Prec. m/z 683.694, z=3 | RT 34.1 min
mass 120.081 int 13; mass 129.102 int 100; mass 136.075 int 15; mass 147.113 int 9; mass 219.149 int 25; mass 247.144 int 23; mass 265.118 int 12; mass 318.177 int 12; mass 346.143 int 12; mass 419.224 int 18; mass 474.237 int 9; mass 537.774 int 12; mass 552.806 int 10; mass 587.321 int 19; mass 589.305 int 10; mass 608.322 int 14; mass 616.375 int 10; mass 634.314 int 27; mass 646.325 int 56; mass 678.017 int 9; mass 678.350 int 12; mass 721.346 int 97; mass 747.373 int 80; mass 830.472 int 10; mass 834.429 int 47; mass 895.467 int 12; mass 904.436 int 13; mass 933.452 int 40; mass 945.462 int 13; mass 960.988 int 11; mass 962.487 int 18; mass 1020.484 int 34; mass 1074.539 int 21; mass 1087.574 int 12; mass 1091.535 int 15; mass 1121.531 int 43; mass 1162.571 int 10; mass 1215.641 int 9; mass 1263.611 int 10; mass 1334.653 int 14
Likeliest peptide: KMDVLKATAEQISSQTGNK (confidence 99%)
Modified residues: none
Elemental formula: C85H149N25O31S
Theoretical neutral mass: 2048.0572 Da
Explained intensity: 54%
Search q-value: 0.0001
Protein match: 2,4-dienoyl-CoA reductase [(3E)-enoyl-CoA-producing], mitochondrial (DECR1, Q16698)
Residues the ladder does not order: D3-V4, S14-Q15, G17-N18
Identified fragments: y1 = 147.113 | y3 = 318.177 | y4 = 419.224 | y6 = 634.314 | y7 = 721.346 | y8 = 834.429 | y9 = 962.487 | y10 = 1091.535 | y11 = 1162.571 | y12 = 1263.611 | y13 = 1334.653 | y17++ = 895.467 | y18++ = 960.988 | b4 = 474.237 | b5 = 587.321 | b10 = 1087.574 | b11 = 1215.641 | b11++ = 608.322 | y1-H2O = 129.102 | y9-NH3 = 945.462 | prec-NH3+++ = 678.017 | internal-MDV = 346.143 | prec-NH3+++ 13C = 678.350
Looks chimeric with: VFTSWTGGGAAASR [z=2] - b2 = 247.144 | y7 = 589.305 | y8 = 646.325 | y9 = 747.373 | y10 = 933.452 | y11 = 1020.484 | y12 = 1121.531

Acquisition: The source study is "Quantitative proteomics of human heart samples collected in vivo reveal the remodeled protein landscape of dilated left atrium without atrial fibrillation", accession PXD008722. The sample was sourced from Homo sapiens. Digested with trypsin. Mass spectrometer Q Exactive, fragmentation HCD.